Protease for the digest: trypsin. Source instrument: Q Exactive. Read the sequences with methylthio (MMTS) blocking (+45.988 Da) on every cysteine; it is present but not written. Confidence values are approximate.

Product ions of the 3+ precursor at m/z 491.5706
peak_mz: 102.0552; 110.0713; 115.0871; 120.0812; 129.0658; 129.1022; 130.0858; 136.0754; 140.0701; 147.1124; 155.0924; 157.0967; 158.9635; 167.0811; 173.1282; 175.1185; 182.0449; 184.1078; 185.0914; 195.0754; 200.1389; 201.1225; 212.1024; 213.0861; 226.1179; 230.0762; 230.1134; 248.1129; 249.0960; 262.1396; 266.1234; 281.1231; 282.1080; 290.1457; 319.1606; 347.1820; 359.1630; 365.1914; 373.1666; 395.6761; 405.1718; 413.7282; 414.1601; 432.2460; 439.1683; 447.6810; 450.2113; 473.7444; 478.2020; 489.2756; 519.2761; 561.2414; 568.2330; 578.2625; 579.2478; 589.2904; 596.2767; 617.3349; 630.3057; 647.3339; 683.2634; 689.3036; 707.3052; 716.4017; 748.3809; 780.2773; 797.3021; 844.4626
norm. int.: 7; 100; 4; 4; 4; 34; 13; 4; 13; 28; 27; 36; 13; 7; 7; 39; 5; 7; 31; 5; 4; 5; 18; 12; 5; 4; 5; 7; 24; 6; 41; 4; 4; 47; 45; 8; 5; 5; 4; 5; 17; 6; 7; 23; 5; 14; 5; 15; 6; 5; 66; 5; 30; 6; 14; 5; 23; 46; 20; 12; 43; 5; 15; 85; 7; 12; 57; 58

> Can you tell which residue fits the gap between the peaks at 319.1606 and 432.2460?
Measured gap 113.0854 versus residue mass 113.0841: a match to leucine or isoleucine (L/I).

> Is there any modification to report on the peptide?
No, none.

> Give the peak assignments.
y1 147.1124
y2 262.1396
y3 319.1606
y4 432.2460
y5 519.2761
y6 647.3339
y7 748.3809
y1-H2O 129.1022
y1-NH3 130.0858
y6-NH3 630.3057
b2-H2O 213.0861
b4-H2O 478.2020
b5-H2O 579.2478
b6-H2O 707.3052
b7-NH3++ 405.1718
a1 102.0552
immonium H 110.0713

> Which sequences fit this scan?
ETQHTQTQSLGDK
ID confidence: 0.99
Next best: n/a

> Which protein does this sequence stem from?
F-box protein MET30 (MET30, P39014), residues 596 to 608.

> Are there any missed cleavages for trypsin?
No.

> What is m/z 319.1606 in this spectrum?
It is y3 at m/z 319.1606: the last 3 residues (GDK), charge 1+.

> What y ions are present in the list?
y1, y2, y3, y4, y5, y6 and y7.